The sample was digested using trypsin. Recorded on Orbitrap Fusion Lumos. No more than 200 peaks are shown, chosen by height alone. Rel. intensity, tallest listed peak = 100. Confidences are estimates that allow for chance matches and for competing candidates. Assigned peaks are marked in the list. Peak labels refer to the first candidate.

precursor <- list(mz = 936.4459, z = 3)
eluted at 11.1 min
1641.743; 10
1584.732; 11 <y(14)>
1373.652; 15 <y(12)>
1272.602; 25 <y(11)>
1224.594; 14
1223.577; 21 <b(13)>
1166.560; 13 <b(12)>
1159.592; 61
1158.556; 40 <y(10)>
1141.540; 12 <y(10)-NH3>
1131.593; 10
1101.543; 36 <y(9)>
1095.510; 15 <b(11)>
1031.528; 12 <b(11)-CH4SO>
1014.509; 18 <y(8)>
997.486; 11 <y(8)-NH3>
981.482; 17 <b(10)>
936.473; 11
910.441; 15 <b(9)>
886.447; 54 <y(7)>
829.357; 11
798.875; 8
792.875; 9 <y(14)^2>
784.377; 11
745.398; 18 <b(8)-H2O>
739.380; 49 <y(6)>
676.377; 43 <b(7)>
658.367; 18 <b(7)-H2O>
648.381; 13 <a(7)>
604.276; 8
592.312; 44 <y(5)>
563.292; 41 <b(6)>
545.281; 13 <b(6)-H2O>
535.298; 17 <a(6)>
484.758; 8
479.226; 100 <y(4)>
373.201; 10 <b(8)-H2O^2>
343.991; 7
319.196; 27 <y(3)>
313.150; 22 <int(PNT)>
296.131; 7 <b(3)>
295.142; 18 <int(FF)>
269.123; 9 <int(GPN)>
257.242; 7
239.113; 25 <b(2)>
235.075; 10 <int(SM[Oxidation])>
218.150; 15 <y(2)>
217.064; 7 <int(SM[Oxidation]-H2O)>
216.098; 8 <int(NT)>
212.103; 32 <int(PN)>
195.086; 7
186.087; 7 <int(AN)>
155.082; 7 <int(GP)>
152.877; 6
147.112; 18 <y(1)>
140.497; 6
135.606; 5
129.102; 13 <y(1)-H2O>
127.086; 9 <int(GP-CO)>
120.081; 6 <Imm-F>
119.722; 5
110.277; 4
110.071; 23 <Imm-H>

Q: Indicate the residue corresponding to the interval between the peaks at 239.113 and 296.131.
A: The peaks are 57.018 apart, matching glycine (G) with residue mass 57.021.

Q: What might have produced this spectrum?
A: HTGPGILSM[Oxidation]ANAGPNTNGSQFFIC[Carbamidomethyl]TAK
Reliability: 99%

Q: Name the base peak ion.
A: What appears at m/z 479.226 is y(4), namely the last 4 residues (CTAK), charge 1+.

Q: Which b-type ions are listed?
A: b2, b3, b6, b7, b9, b10, b11, b12 and b13.

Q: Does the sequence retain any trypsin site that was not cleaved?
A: None present.

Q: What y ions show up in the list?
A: y1, y2, y3, y4, y5, y6, y7, y8, y9, y10, y11, y12 and y14.